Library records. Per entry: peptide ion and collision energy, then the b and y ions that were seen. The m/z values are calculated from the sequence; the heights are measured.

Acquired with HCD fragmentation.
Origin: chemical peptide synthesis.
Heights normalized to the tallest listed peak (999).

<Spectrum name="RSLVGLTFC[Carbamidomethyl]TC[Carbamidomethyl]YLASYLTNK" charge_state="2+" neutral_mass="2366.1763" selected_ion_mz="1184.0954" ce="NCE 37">
<mz>261.156 362.203 874.515 147.113 1295.624 626.398 1458.687 727.446 456.293 1135.593 475.287 1034.545 638.351 725.383</mz>
<intensity>999 950 830 746 699 668 633 620 549 481 458 443 358 334</intensity>
<annotation>"y2" "y3" "b8" "y1" "b11" "b6" "b12" "b7" "b4" "b10" "y4" "b9" "y5" "y6"</annotation>
</Spectrum>

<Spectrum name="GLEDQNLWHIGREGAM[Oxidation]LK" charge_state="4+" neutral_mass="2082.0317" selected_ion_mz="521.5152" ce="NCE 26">
<mz>638.316 632.309 595.302 657.343 171.113 564.303 770.906 713.885 439.232 556.959 495.774 514.273 834.936 376.538 300.155 438.564 147.113 476.259</mz>
<intensity>999 825 503 311 260 195 150 144 117 102 80 65 43 23 21 21 17 16</intensity>
<annotation>"y16^3" "b11^2" "y15^3" "y11^2" "b2" "y10^2" "y13^2" "y12^2" "y8^2" "y14^3" "y9^2" "y13^3" "y14^2" "y10^3" "b3" "y11^3" "y1" "y12^3"</annotation>
</Spectrum>

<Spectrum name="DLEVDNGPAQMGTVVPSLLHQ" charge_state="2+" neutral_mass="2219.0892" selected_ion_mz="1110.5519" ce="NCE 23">
<mz>694.388 793.457 1050.594 1181.635 358.161 743.321 892.525 1170.510 147.076 824.927 1039.469 931.975 1526.716 284.135 457.229 1427.647 996.496 1037.517 882.441 1477.783 686.299 1309.693 397.219 911.411 572.256 229.118 597.336 510.303</mz>
<intensity>999 338 248 151 113 81 80 79 73 72 72 61 59 51 46 46 42 41 41 40 39 34 34 32 31 29 26 26</intensity>
<annotation>"y6" "y7" "y10" "y11" "b3" "b7" "y8" "b11" "y1" "y16^2" "b10" "y18^2" "b15" "y2" "b4" "b14" "y19^2" "b20^2" "y17^2" "y14" "b6" "y12" "y3" "b9" "b5" "b2" "y5" "y4"</annotation>
</Spectrum>

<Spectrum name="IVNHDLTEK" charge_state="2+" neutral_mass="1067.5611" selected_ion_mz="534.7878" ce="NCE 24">
<mz>856.416 428.712 478.246 213.160 742.373 922.463 147.113 605.314 579.289 490.287 955.484 327.203 276.155 377.203 692.373 793.420 464.262 371.690</mz>
<intensity>999 994 689 397 242 181 173 167 147 137 110 105 77 72 68 65 47 38</intensity>
<annotation>"y7" "y7^2" "y8^2" "b2" "y6" "b8" "y1" "y5" "b5" "y4" "y8" "b3" "y2" "y3" "b6" "b7" "b4" "y6^2"</annotation>
</Spectrum>

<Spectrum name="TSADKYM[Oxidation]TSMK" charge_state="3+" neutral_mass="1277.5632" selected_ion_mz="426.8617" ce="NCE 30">
<mz>589.265 545.749 776.332 510.230 452.717 147.113 189.087 365.185 613.268 466.233 278.153 904.427 501.216 1019.454 813.345</mz>
<intensity>999 991 761 592 507 484 480 278 254 227 173 110 107 100 29</intensity>
<annotation>"y10^2" "y9^2" "y6" "y8^2" "y7^2" "y1" "b2" "y3" "y5" "y4" "y2" "y7" "b9^2" "y8" "b7"</annotation>
</Spectrum>

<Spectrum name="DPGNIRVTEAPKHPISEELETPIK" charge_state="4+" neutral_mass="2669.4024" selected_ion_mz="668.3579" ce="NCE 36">
<mz>147.113 357.250 1045.541 458.297 639.844 820.115 213.087 628.343 700.424 1255.678 587.340 829.467 260.197 696.872 809.446 708.373 958.509 270.108 507.615 801.108 640.342 384.151 427.230 813.442 852.466 986.000 760.920 1158.625 844.965 497.235</mz>
<intensity>999 989 682 583 445 424 416 393 323 310 274 188 186 176 148 144 142 138 136 130 124 104 98 97 89 85 81 75 64 54</intensity>
<annotation>"y1" "y3" "y9" "y4" "b12^2" "y22^3" "b2" "y11^2" "y6" "y11" "y5" "y7" "y2" "y12^2" "y14^2" "b13^2" "y8" "b3" "y13^3" "y21^3" "y17^3" "b4" "b8^2" "b15^2" "y23^3" "b18^2" "y13^2" "y10" "y15^2" "b5"</annotation>
</Spectrum>